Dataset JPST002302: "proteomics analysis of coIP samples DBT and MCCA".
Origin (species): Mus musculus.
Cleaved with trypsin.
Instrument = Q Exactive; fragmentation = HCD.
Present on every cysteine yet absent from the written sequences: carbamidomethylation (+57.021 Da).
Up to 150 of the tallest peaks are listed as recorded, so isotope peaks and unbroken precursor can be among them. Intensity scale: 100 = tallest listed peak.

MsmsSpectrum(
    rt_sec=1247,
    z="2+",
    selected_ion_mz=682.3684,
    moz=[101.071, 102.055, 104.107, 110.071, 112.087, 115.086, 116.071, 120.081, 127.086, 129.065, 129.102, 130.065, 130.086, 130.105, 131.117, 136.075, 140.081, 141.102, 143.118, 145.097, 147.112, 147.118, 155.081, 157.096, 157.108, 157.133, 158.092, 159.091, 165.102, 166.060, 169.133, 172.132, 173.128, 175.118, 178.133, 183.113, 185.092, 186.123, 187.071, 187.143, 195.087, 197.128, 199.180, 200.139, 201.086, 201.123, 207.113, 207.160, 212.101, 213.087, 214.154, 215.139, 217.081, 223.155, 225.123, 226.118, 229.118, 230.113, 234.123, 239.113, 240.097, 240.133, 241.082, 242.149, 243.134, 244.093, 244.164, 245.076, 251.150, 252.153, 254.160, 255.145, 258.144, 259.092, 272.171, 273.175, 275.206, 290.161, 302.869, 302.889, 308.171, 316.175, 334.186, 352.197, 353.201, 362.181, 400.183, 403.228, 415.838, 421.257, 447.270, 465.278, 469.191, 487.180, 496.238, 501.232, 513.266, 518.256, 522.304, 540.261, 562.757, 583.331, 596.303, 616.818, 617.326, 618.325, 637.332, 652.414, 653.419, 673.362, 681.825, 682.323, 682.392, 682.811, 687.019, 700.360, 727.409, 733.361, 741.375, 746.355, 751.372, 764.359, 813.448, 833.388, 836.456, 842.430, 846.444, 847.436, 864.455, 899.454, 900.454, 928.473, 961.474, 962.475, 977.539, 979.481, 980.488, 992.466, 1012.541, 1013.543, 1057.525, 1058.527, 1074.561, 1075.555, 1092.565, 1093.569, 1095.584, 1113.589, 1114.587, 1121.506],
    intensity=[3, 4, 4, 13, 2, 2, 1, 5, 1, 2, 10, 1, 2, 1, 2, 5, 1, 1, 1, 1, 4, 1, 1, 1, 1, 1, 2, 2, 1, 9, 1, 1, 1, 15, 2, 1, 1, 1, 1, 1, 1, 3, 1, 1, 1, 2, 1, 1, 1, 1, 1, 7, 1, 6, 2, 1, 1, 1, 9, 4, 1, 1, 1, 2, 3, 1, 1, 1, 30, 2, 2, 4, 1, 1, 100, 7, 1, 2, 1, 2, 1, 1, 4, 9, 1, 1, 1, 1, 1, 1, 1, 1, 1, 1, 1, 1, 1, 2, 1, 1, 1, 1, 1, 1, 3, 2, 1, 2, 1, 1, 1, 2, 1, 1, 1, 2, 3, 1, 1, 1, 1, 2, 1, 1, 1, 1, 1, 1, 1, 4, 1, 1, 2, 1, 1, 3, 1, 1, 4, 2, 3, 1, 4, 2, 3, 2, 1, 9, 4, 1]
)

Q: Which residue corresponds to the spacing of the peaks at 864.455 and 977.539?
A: The step is 113.084; leucine or isoleucine (L/I) has residue mass 113.084 and matches it.

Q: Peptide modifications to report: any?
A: No, nothing to report.

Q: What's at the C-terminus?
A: The residue is arginine (R).

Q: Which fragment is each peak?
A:
- 175.118: y_1
- 272.171: y_2
- 727.409: y_6
- 842.430: y_7
- 899.454: y_8
- 1012.541: y_9
- 1113.589: y_10
- 251.150: b_2
- 352.197: b_3
- 465.278: b_4
- 522.304: b_5
- 637.332: b_6
- 751.372: b_7
- 864.455: b_8
- 977.539: b_9
- 1092.565: b_10
- 157.108: y_1-H2O
- 158.092: y_1-NH3
- 254.160: y_2-H2O
- 255.145: y_2-NH3
- 1095.584: y_10-H2O
- 616.818: y_11-H2O++
- 334.186: b_3-H2O
- 447.270: b_4-H2O
- 733.361: b_7-H2O
- 846.444: b_8-H2O
- 847.436: b_8-NH3
- 1074.561: b_10-H2O
- 223.155: a_2
- 836.456: a_8
- 673.362: prec-H2O++
- 185.092: int DP-CO
- 187.143: int TL-CO
- 197.128: int TL-H2O
- 201.123: int LD-CO
- 213.087: int DP
- 215.139: int TL
- 229.118: int LD
- 239.113: int HT
- 400.183: int LGDN
- 110.071: H immonium
- 112.087: R-NH3 immonium
- 252.153: b_2 13C
- 273.175: y_2 13C
- 353.201: b_3 13C
- 900.454: y_8 13C
- 1013.543: y_9 13C
- 1075.555: b_10-H2O 13C
- 1093.569: b_10 13C
- 1114.587: y_10 13C

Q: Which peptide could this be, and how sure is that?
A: LHTLGDNLLDPR
Conf.: 0.99
Lower-ranked matches: nothing close

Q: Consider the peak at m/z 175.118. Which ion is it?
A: The peak at m/z 175.118 is assigned to y_1, which represents the last residue (R), charge 1+.

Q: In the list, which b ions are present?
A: b2, b3, b4, b5, b6, b7, b8, b9 and b10.

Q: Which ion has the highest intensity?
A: The peak at m/z 272.171 is y_2: the last 2 residues (PR), charge 1+.